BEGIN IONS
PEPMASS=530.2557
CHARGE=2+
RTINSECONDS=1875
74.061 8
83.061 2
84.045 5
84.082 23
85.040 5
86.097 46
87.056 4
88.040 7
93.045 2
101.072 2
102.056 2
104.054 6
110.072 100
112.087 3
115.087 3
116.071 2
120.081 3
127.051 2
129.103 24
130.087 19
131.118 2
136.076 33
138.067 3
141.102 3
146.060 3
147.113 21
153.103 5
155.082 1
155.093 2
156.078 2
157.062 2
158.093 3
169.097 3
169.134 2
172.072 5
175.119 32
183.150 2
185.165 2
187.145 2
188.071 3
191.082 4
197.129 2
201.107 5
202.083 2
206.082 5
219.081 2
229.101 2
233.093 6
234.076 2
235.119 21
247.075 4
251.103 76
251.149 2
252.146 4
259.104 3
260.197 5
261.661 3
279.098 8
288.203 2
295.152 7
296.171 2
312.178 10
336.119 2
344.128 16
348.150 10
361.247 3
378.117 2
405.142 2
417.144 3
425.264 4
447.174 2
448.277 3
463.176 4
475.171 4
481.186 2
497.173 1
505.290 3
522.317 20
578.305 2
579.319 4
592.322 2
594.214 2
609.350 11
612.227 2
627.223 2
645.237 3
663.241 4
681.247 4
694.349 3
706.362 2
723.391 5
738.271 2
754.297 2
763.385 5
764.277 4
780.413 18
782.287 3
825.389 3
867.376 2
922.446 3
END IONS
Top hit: HPMDMSTIK (firm)
Modifications: none
Elemental formula: C44H74N12O14S2
Bonds covered: 8 of 8
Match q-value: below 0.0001
Order taken from the database: none
Annotated peaks:
* 74.06 = immonium T
* 84.08 = immonium K-NH3
* 86.10 = immonium L/I
* 88.04 = immonium D
* 104.05 = immonium M
* 110.07 = immonium H
* 129.10 = y1-H2O+
* 130.09 = y1-NH3+
* 147.11 = y1+
* 235.12 = b2+
* 260.20 = y2+
* 344.13 = PMD internal
* 348.15 = b3-H2O+
* 361.25 = y3+
* 378.12 = MDM internal
* 448.28 = y4+
* 463.18 = b4-H2O+
* 475.17 = PMDM internal
* 481.19 = b4+
* 579.32 = y5+
* 594.21 = b5-H2O+
* 612.23 = b5+
* 681.25 = b6-H2O+
* 694.35 = y6+
* 782.29 = b7-H2O+
* 825.39 = y7+
* 922.45 = y8+

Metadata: The sample material stems from Homo sapiens. Digest: trypsin. Spectra from Q Exactive, fragmentation method HCD.